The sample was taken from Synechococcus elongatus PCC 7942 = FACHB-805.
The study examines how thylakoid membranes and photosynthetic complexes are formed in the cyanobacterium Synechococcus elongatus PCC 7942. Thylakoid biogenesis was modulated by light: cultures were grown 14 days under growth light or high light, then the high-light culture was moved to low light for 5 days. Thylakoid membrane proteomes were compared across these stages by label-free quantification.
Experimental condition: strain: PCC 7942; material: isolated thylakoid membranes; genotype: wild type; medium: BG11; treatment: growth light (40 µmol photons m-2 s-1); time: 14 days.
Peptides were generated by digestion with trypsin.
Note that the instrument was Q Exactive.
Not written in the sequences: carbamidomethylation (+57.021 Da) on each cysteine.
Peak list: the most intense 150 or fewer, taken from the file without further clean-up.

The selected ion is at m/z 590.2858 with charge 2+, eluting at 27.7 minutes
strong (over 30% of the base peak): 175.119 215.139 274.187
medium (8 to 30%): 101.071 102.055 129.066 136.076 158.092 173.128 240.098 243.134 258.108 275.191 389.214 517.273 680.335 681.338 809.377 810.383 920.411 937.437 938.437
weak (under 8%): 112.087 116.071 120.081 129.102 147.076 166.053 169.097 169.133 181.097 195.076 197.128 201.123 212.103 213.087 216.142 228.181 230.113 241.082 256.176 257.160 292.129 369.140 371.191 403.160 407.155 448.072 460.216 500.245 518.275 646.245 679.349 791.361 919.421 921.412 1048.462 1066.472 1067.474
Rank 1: LEQEYQDVR
ID confidence: 99%
Molecular formula: C50H78N14O19
Share of listed intensity explained: 82%
Cleavages seen: 8 of 8
From protein: ATP-binding region, ATPase-like (SEM0037, Q79N42)
Protein positions: 462-470
Protein's organism: Synechococcus elongatus
Precursor neutral mass: 1178.557 Da
Peptide ends: one end was not made by the enzyme
Residues whose order the peaks leave open: none
Peak assignments: 175.12 -> y1+ +R, 274.19 -> y2+ +V, 389.21 -> y3+ +D, 517.27 -> y4+ +Q, 680.34 -> y5+ +Y, 809.38 -> y6+ +E, 937.44 -> y7+ +Q, 1066.47 -> y8+ +E, 243.13 -> b2+ +LE, 371.19 -> b3+ +Q, 791.36 -> b6+ +EYQ, 158.09 -> y1-NH3+, 256.18 -> y2-H2O+, 257.16 -> y2-NH3+, 919.42 -> y7-H2O+, 920.41 -> y7-NH3+, 460.22 -> y7-H2O++, 1048.46 -> y8-H2O+, 215.14 -> a2+, 230.11 -> int EQ-CO, 240.10 -> int EQ-H2O, 258.11 -> int EQ, 292.13 -> int YQ, 407.16 -> int YQD, 101.07 -> Q immonium, 102.06 -> E immonium, 112.09 -> R-NH3 immonium, 136.08 -> Y immonium, 216.14 -> a2+ 13C, 275.19 -> y2+ 13C, 518.28 -> y4+ 13C, 681.34 -> y5+ 13C, 810.38 -> y6+ 13C, 921.41 -> y7-NH3+ 13C, 938.44 -> y7+ 13C, 1067.47 -> y8+ 13C